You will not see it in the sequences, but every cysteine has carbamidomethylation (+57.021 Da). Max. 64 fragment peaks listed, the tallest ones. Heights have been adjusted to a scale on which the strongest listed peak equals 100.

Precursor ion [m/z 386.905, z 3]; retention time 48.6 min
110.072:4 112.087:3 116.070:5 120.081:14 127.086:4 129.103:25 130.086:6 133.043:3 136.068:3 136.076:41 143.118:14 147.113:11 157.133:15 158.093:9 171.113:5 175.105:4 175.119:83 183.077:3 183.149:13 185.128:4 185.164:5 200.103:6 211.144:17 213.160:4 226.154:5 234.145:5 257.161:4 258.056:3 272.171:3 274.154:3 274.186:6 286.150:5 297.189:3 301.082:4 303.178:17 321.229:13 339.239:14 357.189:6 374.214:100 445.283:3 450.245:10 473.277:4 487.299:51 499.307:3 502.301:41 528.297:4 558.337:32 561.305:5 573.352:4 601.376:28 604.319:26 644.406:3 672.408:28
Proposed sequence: KPLYVAIAQR
Certainty: 0.50
Alternative assignments: KPLYVALAQR, 0.50
Measured neutral mass: 1157.693 Da
Assigned peaks, taking the likeliest candidate: 112.087: R-NH3 immonium; 136.076: Y immonium; 143.118: int VA-CO; 157.133: int AI-CO; 158.093: y1-NH3; 171.113: int VA; 175.119: y1; 183.149: int PL-CO; 185.128: int AI; 200.103: int AQ; 211.144: int PL; 226.154: b2; 286.150: y2-NH3; 303.178: y2; 321.229: b3-H2O; 339.239: b3; 357.189: y3-NH3; 374.214: y3; 473.277: int PLYV; 487.299: y4; 502.301: b4; 558.337: y5; 601.376: b5; 672.408: b6

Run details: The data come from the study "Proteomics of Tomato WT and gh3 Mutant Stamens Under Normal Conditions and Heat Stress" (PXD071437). Sample from Solanum lycopersicum. Conditions of this sample: strain: Micro-Tom; material: stamens from 10 mm floral buds. Digestion protease: trypsin. The mass spectrometer used for acquisition was Q Exactive.